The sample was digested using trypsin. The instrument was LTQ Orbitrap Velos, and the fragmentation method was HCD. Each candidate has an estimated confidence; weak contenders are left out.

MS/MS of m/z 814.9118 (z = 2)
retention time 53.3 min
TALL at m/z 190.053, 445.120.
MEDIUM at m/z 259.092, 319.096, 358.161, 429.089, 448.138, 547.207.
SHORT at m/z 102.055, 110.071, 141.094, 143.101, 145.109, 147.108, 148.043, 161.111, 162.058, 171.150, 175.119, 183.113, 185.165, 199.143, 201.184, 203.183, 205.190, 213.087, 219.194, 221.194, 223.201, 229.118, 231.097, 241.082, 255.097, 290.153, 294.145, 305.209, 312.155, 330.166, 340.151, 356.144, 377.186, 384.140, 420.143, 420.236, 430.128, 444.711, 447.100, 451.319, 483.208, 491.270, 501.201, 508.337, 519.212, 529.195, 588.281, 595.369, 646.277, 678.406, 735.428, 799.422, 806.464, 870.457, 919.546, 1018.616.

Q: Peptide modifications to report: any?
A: Yes, the following: acetylation on the N-terminus, oxidation on M1, oxidation on M9 and an iTRAQ 8-plex tag on K12.

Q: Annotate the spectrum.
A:
102.055  immonium E
162.058  a1
190.053  b1
255.097  b2-64
305.209  cleaved tag
319.096  b2
340.151  EEV-18 internal
358.161  EEV internal
384.140  b3-64
420.143  a3
430.128  b3-18
448.138  b3
451.319  y1
483.208  b4-64
508.337  y2
519.212  a4
529.195  b4-18
547.207  b4
595.369  y3
646.277  b5
678.406  y4-64
735.428  y5-64
799.422  y5
806.464  y6-64
870.457  y6
919.546  y7-64
1018.616  y8-64

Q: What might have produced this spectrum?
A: [+42.0106]-M[+15.9949]EEVVIAGM[+15.9949]SGK[+304.2054]
Posterior probability: 99%

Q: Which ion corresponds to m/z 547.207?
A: m/z 547.207, ion b4, the first 4 residues (MEEV), charge 1+.

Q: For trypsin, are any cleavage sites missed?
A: None.